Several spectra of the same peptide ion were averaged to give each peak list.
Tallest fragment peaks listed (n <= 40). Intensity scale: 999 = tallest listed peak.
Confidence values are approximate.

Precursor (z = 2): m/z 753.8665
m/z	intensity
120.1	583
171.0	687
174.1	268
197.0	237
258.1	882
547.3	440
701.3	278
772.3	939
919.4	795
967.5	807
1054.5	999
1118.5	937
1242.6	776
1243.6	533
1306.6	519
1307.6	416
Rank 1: SLSTSLM(ox)YSFAQR 60% / other 40%
Peaks accounted for: {"imm(F)": 120.1, "y12-H2O 2+": 701.3, "y9": 1118.5, "y11": 1306.6, "y11 iso1": 1307.6}

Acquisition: This one is from Zea mays. Precursors were fragmented using HCD. Fragment tolerance: 0.5 m/z.